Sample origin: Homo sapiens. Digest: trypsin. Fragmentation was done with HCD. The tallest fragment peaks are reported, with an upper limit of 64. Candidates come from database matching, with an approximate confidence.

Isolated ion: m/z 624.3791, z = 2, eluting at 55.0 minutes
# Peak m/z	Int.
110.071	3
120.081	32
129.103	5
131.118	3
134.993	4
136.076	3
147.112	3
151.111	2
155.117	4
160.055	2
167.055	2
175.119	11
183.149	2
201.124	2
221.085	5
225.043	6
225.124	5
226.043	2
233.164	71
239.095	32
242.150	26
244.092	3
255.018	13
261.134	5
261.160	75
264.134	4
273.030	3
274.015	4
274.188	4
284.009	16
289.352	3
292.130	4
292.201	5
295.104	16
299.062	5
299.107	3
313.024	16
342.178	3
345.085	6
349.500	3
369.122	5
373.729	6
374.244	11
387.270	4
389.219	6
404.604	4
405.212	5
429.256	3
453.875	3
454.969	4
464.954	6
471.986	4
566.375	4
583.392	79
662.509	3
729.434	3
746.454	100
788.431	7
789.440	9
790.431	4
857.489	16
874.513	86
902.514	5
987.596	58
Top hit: LFIQYPVLVR - 0.99
Modified residues: none
Elemental formula: C62H98N14O13
Mass error: -0.1 ppm
Bonds covered: 7 of 9
Protein match: GATOR1 complex protein DEPDC5 (DEPDC5, O75140)
Precursor neutral mass: 1246.744 Da
Fragment matches:
F immonium	120.081
Y immonium	136.076
y1	175.119
a2	233.164
int. IQ	242.150
b2	261.160
int. QY-CO	264.134
y2	274.188
int. QY	292.130
y5²⁺	292.201
y6²⁺	373.729
b3	374.244
y3	387.270
int. FIQ	389.219
int. IQY	405.212
y5	583.392
y6-NH3	729.434
y6	746.454
y7-NH3	857.489
y7	874.513
y8	987.596